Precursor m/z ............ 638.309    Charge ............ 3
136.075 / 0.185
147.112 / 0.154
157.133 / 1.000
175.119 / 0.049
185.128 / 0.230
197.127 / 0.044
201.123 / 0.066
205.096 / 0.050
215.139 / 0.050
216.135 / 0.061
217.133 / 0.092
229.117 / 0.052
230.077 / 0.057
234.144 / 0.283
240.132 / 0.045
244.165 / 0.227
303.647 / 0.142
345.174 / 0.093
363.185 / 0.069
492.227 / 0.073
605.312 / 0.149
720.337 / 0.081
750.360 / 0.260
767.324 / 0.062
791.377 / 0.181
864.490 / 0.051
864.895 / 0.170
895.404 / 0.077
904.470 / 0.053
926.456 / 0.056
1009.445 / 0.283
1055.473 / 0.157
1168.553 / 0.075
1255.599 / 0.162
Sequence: AINDPFSIELADLEESK with a sodium ion in place of a proton (+21.982 Da); the site is not settled (very likely, 90%)
Source protein: Phosphoglucomutase (IGS65_002860, A0AAX1K4R5)
Precursor neutral mass: 1911.905 Da
Explained peaks: y1 at 147.112, a2 at 157.133, b2 at 185.128, internal SI at 201.123, y2-H2O at 216.135, internal DL at 229.117, internal ND at 230.077, y2 at 234.144, y3-H2O at 345.174, y3 at 363.185, y4 at 492.227, y5 at 605.312, y6 at 720.337, y13^2 at 750.360, y7 at 791.377, y15^2 at 864.895, y8 at 904.470, b9 at 1009.445, y9 at 1055.473, y10 at 1168.553, y11 at 1255.599

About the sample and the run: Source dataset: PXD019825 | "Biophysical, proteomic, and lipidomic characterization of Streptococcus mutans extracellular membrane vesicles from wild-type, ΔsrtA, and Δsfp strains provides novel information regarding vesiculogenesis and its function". This one is from Streptococcus mutans serotype C. The sample: material: cytoplasmic membrane; medium: Terleckyj defined medium; genotype: srtA deletion. Proteins were cut into peptides with trypsin. Note that the instrument was Q Exactive HF.